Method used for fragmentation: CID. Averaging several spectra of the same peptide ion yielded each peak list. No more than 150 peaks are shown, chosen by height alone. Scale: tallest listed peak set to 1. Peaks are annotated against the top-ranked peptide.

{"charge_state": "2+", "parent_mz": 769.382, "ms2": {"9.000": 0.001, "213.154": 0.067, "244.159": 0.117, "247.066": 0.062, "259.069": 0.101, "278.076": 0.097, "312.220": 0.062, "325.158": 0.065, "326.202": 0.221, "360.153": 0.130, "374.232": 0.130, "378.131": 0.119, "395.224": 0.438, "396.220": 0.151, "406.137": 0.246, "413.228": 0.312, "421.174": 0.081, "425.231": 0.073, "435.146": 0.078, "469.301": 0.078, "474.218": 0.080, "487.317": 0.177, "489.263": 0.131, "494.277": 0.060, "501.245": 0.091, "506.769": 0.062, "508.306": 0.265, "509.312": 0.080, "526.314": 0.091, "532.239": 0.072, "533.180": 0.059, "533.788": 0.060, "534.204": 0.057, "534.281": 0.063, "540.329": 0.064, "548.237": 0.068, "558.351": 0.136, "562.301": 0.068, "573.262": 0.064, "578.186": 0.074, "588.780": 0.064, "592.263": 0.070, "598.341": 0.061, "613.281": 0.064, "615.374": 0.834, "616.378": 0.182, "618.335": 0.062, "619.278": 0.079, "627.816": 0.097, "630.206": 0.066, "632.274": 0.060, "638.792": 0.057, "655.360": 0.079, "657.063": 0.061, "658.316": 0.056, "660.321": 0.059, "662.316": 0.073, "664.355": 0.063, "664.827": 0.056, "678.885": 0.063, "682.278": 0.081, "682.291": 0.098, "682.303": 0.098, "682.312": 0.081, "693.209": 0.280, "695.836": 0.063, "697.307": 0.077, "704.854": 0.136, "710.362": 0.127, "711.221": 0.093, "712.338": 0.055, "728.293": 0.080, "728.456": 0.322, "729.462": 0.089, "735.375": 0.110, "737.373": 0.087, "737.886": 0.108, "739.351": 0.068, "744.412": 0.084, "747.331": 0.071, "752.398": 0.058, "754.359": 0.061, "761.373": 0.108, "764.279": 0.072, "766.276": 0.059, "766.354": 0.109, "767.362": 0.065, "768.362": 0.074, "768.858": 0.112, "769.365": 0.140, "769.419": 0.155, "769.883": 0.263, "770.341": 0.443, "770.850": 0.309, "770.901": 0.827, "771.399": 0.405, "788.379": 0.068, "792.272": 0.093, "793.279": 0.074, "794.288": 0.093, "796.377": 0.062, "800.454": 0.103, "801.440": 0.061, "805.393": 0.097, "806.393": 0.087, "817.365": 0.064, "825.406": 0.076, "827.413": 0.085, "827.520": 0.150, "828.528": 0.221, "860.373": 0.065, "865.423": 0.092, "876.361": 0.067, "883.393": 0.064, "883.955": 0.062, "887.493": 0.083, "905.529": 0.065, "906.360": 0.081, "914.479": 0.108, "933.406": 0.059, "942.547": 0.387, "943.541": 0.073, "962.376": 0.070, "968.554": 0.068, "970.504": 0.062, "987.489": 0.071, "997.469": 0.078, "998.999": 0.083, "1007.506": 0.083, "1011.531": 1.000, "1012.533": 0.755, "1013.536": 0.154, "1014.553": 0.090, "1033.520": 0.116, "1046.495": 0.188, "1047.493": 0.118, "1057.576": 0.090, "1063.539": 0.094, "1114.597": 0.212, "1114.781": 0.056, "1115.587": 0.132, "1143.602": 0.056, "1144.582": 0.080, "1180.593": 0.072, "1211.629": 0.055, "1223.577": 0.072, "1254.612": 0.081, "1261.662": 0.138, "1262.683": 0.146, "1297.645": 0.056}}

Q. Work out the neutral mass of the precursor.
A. First m/z − 1.00728, then × 2: 1536.749 Da.

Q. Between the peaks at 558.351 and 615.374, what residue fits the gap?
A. With a residue mass of 57.021, glycine (G) matches the gap of 57.023.

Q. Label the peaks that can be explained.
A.
- b2-H2O, 259.07
- b3-CH4SO, 360.15
- y3, 374.23
- b3-H2O, 406.14
- internal FGDD, 435.15
- y4-H2O, 469.30
- y4, 487.32
- y5, 558.35
- b5-H2O, 578.19
- y6-NH3, 598.34
- y6, 615.37
- y6 isotope, 616.38
- b6-H2O, 693.21
- y13(2+), 704.85
- b6, 711.22
- y7, 728.46
- y7 isotope, 729.46
- precursor-CH4SO(2+), 737.37
- precursor-CH4SO(2+) isotope, 737.89
- precursor(2+), 769.37
- b7-H2O, 792.27
- b7-H2O isotope, 793.28
- y8, 827.52
- y9, 942.55
- y9 isotope, 943.54
- b9-H2O, 962.38
- y10, 1057.58
- y11, 1114.60
- y11 isotope, 1115.59
- y12, 1261.66
- y12 isotope, 1262.68

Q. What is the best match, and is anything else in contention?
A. EM[Oxidation]FGDDVLGALNIK, 0.99

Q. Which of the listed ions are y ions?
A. y3, y4, y5, y6, y7, y8, y9, y10, y11, y12 and y13.